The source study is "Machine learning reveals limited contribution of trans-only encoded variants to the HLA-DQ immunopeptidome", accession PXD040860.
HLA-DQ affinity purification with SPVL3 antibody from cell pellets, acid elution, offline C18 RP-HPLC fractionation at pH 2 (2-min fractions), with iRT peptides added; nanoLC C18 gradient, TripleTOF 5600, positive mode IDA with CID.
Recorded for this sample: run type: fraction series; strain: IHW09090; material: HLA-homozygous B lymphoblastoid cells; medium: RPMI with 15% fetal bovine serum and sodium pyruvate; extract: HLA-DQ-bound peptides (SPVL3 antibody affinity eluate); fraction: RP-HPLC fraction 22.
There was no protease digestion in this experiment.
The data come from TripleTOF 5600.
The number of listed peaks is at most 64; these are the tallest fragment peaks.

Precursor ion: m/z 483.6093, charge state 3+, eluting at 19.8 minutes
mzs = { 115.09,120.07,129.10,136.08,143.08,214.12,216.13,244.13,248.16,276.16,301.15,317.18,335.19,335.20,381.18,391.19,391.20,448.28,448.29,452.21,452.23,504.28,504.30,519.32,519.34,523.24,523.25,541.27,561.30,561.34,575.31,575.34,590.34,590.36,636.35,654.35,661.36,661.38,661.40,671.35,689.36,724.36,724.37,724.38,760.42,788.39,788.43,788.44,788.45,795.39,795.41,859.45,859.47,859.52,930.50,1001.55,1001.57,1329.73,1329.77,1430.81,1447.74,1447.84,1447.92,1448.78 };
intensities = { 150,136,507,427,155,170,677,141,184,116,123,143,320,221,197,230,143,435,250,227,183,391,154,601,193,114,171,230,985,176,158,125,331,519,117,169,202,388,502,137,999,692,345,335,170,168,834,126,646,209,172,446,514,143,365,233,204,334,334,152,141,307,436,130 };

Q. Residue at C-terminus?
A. Threonine (T)

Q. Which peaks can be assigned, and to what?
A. 120.07 y1; 248.16 y2; 335.19 y3; 448.28 y4; 519.32 y5; 590.34 y6; 661.40 y7; 244.13 b2; 391.20 b3; 504.28 b4; 575.31 b5; 689.36 b7; 788.43 b8; 859.47 b9; 930.50 b10; 1001.55 b11; 1329.77 b14; 317.18 y3-H2O; 671.35 b7-H2O; 216.13 a2; 214.12 int(GGV)

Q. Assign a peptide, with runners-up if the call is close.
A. KDFLAGGVAAAISKT
Conf.: high, 99%
Lower-ranked matches: none